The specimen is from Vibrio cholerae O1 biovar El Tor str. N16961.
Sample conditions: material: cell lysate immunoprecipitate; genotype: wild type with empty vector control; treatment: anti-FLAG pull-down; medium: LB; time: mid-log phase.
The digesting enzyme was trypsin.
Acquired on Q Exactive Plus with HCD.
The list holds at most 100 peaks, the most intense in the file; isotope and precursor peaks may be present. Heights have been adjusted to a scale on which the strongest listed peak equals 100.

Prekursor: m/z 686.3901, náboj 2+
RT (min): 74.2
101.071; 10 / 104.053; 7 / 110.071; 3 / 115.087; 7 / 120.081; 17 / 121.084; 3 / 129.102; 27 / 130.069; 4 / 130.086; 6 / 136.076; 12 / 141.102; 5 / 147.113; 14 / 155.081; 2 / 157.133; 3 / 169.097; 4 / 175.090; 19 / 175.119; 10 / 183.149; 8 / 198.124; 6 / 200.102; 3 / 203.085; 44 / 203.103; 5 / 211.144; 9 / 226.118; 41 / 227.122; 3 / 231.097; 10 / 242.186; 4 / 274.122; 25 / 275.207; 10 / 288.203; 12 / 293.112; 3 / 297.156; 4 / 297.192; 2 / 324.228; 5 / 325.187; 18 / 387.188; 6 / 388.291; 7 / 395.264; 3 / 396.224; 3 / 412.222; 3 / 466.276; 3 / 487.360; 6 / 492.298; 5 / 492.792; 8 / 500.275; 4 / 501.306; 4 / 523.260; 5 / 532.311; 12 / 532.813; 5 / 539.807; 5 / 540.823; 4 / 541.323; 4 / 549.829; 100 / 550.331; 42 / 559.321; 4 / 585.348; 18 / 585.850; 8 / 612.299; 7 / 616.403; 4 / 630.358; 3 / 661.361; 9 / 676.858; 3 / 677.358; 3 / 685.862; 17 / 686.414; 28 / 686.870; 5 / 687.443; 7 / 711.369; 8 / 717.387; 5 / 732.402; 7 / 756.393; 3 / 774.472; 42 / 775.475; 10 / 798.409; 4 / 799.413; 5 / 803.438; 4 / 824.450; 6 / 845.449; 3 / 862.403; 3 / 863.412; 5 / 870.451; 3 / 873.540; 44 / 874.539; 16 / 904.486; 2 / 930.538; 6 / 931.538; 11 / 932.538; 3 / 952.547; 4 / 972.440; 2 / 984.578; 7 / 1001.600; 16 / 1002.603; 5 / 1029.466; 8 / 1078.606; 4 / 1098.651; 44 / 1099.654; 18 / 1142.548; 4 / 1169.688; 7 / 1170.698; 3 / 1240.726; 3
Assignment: MAAPQVSAEVLKK [0.99]
Mods: none; Theoretical neutral mass: 1370.7592 Da; Bonds covered: 11 of 12; Order not fixed by the main ion series: S7-A8
Peak identities:
m/z 101.071: imm(Q)
m/z 104.053: imm(M)
m/z 129.102: y1-H2O
m/z 130.086: y1-NH3
m/z 141.102: internal AP-CO
m/z 147.113: y1
m/z 169.097: internal AP
m/z 175.090: a2
m/z 198.124: internal PQ-CO
m/z 203.085: b2
m/z 226.118: internal PQ
m/z 227.122: internal PQ M+1
m/z 242.186: internal LK
m/z 274.122: b3
m/z 275.207: y2
m/z 297.156: internal APQ
m/z 325.187: internal PQV
m/z 387.188: internal VSAE
m/z 388.291: y3
m/z 396.224: internal APQV
m/z 412.222: internal PQVS
m/z 487.360: y4
m/z 492.298: y9-H2O++
m/z 492.792: y9-NH3++
m/z 501.306: y9++
m/z 540.823: y10-H2O++
m/z 541.323: y10-H2O++ M+1
m/z 549.829: y10++
m/z 550.331: y10++ M+1
m/z 585.348: y11++
m/z 585.850: y11++ M+1
m/z 612.299: internal PQVSAE
m/z 616.403: y5
m/z 774.472: y7
m/z 775.475: y7 M+1
m/z 873.540: y8
m/z 874.539: y8 M+1
m/z 984.578: y9-NH3
m/z 1001.600: y9
m/z 1002.603: y9 M+1
m/z 1098.651: y10
m/z 1099.654: y10 M+1
m/z 1169.688: y11
m/z 1170.698: y11 M+1
m/z 1240.726: y12